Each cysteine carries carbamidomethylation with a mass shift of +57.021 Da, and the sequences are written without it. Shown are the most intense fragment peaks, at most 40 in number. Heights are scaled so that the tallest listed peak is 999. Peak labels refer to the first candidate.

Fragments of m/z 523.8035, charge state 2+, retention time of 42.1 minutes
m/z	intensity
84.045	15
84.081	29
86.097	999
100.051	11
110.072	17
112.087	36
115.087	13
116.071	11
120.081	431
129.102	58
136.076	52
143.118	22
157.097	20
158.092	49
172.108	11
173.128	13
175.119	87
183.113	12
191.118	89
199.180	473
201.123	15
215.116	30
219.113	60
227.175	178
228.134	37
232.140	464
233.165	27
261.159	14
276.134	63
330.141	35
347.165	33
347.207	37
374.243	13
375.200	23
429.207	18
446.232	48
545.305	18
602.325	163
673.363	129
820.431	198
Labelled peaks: 175.119 -> y1 +R, 232.140 -> y2 +G, 347.165 -> y3 +D, 446.232 -> y4 +V, 545.305 -> y5 +V, 602.325 -> y6 +G, 673.363 -> y7 +A, 820.431 -> y8 +F, 227.175 -> b2 +LL, 374.243 -> b3 +F, 158.092 -> y1-NH3, 215.116 -> y2-NH3, 330.141 -> y3-NH3, 429.207 -> y4-NH3, 199.180 -> a2, 129.102 -> GV-CO internal, 157.097 -> GV internal, 191.118 -> FA-CO internal, 219.113 -> FA internal, 228.134 -> AGV internal, 233.165 -> LF-CO internal, 261.159 -> LF internal, 276.134 -> FAG internal, 375.200 -> FAGV internal, 86.097 -> imm. L/I, 112.087 -> imm. R-NH3, 120.081 -> imm. F
Possible peptides:
#1 LLFAGVVDGR: possible
#2 LIFAGVVDGR: possible
Neutral mass: 1045.592 Da

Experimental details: Cleavage enzyme: trypsin. MS2 fragmentation method: HCD.